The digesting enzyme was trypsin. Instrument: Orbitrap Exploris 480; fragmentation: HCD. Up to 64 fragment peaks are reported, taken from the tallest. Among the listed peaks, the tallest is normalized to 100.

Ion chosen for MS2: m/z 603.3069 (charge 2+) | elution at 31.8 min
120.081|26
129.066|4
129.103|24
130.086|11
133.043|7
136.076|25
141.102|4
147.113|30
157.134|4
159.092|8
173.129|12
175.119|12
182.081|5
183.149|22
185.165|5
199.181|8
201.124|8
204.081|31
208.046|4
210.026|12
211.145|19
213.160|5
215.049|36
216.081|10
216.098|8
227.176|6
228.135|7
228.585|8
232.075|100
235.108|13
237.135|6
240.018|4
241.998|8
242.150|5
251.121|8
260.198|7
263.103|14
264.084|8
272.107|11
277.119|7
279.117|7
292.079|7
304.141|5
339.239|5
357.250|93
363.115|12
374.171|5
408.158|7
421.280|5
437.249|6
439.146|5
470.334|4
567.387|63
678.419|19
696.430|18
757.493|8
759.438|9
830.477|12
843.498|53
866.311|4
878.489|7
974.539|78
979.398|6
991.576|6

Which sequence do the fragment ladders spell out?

Precursor record: m/z 603.3069 | charge 2+ | neutral mass 1204.599 Da.

y ladder, starting at 19.018 for water plus a proton, read from the C-terminus:
y1 147.113: +128.095 = K
y2 260.198: +113.085 = L/I
y3 357.250: +97.052 = P
y4 470.334: +113.084 = L/I
y5 567.387: +97.053 = P
y6 696.430: +129.043 = E
y7 843.498: +147.068 = F
y8 974.539: +131.041 = M
The gap from the last y ion to the whole peptide (MH+) is 231.07, which corresponds to a gap consistent with A + C(+57.02)

b series, reading in from the N-terminus, initial value a proton (1.007):
b2 232.075: +231.068 = a gap consistent with A + C(+57.02)
b3 363.115: +131.040 = M

Combined: [231.068 Da]MFEPLPLK. These steps give only the mass of each gap. Leu and Ile weigh the same, so both are written L.

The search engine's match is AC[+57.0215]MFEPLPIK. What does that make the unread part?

AC[+57.0215] accounts for the 231.068 gap (calc. 231.068).
Total: 1204.598 Da calculated, 1204.599 Da from the precursor.

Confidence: 0.99
What each peak is:
147.113  y1
260.198  y2
357.250  y3
470.334  y4
567.387  y5
696.430  y6
843.498  y7
974.539  y8
232.075  b2
363.115  b3
129.103  y1-H2O
130.086  y1-NH3
339.239  y3-H2O
678.419  y6-H2O
204.081  a2
183.149  internal-PL-CO
211.145  internal-PL
251.121  internal-MF-CO
264.084  internal-C[+57.0215]M-CO
277.119  internal-FE
279.117  internal-MF
292.079  internal-C[+57.0215]M
374.171  internal-FEP
408.158  internal-MFE
421.280  internal-PLPI
439.146  internal-C[+57.0215]MF
120.081  immonium F
133.043  immonium C(cam)